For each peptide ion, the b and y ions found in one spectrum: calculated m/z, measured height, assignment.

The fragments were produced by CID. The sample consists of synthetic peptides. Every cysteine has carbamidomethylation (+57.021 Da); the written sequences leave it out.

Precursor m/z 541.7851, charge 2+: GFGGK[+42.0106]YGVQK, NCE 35
<pre>
(205.097,23) b2
(245.126,4) b5 2+
(262.119,9) b3
(275.171,40) y2
(319.140,6) b4
(355.169,1) b7 2+
(374.240,18) y3
(382.719,6) y6 2+
(404.703,1) b8 2+
(411.229,10) y7 2+
(431.261,82) y4
(439.740,87) y8 2+
(468.732,2) b9 2+
(489.246,60) b5
(513.274,23) y9 2+
(594.325,100) y5
(652.309,49) b6
(709.330,14) b7
(764.430,16) y6
(808.399,58) b8
(821.452,30) y7
(878.473,94) y8
(936.457,75) b9
</pre>

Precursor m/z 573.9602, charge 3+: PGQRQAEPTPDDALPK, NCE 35
<pre>
(244.166,14) y2
(283.140,2) b3
(284.154,4) b5 2+
(319.672,9) b6 2+
(378.200,20) y7 2+
(384.193,100) b7 2+
(428.287,17) y4
(432.720,20) b8 2+
(439.241,5) b4
(477.251,60) y9 2+
(483.244,42) b9 2+
(531.770,1) b10 2+
(541.772,2) y10 2+
(543.314,7) y5
(589.283,6) b11 2+
(638.337,16) b6
(646.797,21) b12 2+
(658.341,3) y6
(682.315,7) b13 2+
(719.370,2) y13 2+
(738.857,22) b14 2+
(755.393,85) y7
(767.379,83) b7
(783.400,5) y14 2+
(787.384,2) b15 2+
(811.910,11) y15 2+
(856.441,7) y8
(953.494,47) y9
(965.480,9) b9
</pre>

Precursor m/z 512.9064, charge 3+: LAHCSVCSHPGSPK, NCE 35
<pre>
(244.166,10) y2
(322.187,25) b3
(435.200,20) y8 2+
(482.218,15) b4
(484.735,5) y9 2+
(485.272,75) y5
(526.724,25) b9 2+
(528.251,20) y10 2+
(603.761,10) b11 2+
(608.266,100) y11 2+
(622.331,5) y6
(647.277,25) b12 2+
(668.318,15) b6
(676.795,65) y12 2+
(695.803,10) b13 2+
(709.363,10) y7
(712.314,10) y13 2+
(869.393,10) y8
</pre>

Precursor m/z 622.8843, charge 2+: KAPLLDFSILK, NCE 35
<pre>
(200.139,5) b2
(260.197,3) y2
(393.231,1) b7 2+
(460.313,2) y4
(523.360,100) b5
(558.837,34) y10 2+
(607.381,18) y5
(638.387,9) b6
(722.408,16) y6
(835.492,27) y7
(872.488,2) b8
(948.576,9) y8
(985.572,6) b9
(1045.629,76) y9
(1098.656,9) b10
(1116.666,24) y10
</pre>

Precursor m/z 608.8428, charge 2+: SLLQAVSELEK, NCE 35
<pre>
(201.123,15) b2
(276.155,8) y2
(303.161,3) y5 2+
(314.207,22) b3
(388.213,1) y7 2+
(389.239,23) y3
(442.266,16) b4
(452.243,8) y8 2+
(508.785,100) y9 2+
(513.303,27) b5
(518.282,31) y4
(565.327,10) y10 2+
(612.372,2) b6
(699.404,19) b7
(704.383,58) y6
(775.420,82) y7
(828.446,6) b8
(903.478,53) y8
(941.530,7) b9
(1016.562,24) y9
(1070.573,15) b10
</pre>

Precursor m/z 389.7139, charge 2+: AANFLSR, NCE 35
<pre>
(143.081,27) b2
(175.119,17) y1
(257.124,17) b3
(261.655,3) y4 2+
(262.151,46) y2
(318.677,59) y5 2+
(354.195,9) y6 2+
(375.235,73) y3
(404.193,24) b4
(517.277,18) b5
(522.303,46) y4
(604.309,4) b6
(636.346,100) y5
(707.383,4) y6
</pre>

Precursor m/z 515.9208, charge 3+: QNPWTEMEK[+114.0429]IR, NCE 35
<pre>
(175.119,6) y1
(243.109,8) b2
(265.674,5) y3 2+
(288.203,17) y2
(330.195,7) y4 2+
(340.162,2) b3
(395.716,34) y5 2+
(460.237,11) y6 2+
(510.761,1) y7 2+
(526.241,2) b4
(530.341,21) y3
(603.800,8) y8 2+
(627.289,4) b5
(629.780,2) b9 2+
(652.327,100) y9 2+
(659.383,31) y4
(756.331,9) b6
(790.424,16) y5
(887.372,2) b7
(919.467,2) y6
(1016.414,1) b8
</pre>

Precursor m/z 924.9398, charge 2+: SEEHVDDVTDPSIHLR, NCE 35
<pre>
(425.262,4) y3
(483.183,5) b4
(538.346,1) y4
(582.252,11) b5
(697.279,7) b6
(722.431,100) y6
(752.381,9) y13 2+
(812.306,11) b7
(816.902,7) y14 2+
(837.458,7) y7
(881.424,3) y15 2+
(911.374,13) b8
(938.505,8) y8
(1012.422,3) b9
(1037.574,10) y9
(1127.449,57) b10
(1152.601,9) y10
(1267.628,18) y11
(1311.534,1) b12
(1366.696,5) y12
(1424.618,3) b13
(1674.761,2) b15
</pre>

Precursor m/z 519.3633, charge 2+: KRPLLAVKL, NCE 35
<pre>
(260.197,15) y2
(285.203,5) b2
(340.234,2) b6 2+
(359.265,6) y3
(389.769,10) b7 2+
(430.302,4) y4
(453.816,96) b8 2+
(455.316,6) y8 2+
(495.340,5) b4
(543.386,1) y5
(608.424,10) b5
(679.461,21) b6
(753.523,7) y7
(778.530,100) b7
(906.625,4) b8
</pre>

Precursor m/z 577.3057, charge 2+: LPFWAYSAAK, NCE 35
<pre>
(211.144,6) b2
(218.150,2) y2
(289.187,2) y3
(305.663,4) y6 2+
(358.213,6) b3
(376.219,5) y4
(472.237,14) y8 2+
(520.764,100) y9 2+
(539.282,12) y5
(544.292,5) b4
(610.320,32) y6
(615.329,3) b5
(778.392,2) b6
(796.399,26) y7
(943.467,31) y8
(1007.499,1) b9
(1040.520,7) y9
</pre>

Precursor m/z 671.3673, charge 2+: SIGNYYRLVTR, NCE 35
<pre>
(201.123,10) b2
(258.145,15) b3
(276.167,24) y2
(372.188,7) b4
(375.235,32) y3
(404.245,5) y6 2+
(484.253,5) b8 2+
(485.777,17) y7 2+
(488.319,78) y4
(535.251,24) b5
(542.799,22) y8 2+
(571.309,41) y9 2+
(584.311,12) b10 2+
(627.851,90) y10 2+
(644.420,17) y5
(698.314,5) b6
(807.484,7) y6
(854.416,49) b7
(967.500,24) b8
(970.547,5) y7
(1066.568,83) b9
(1084.590,5) y8
(1141.611,7) y9
(1167.616,100) b10
</pre>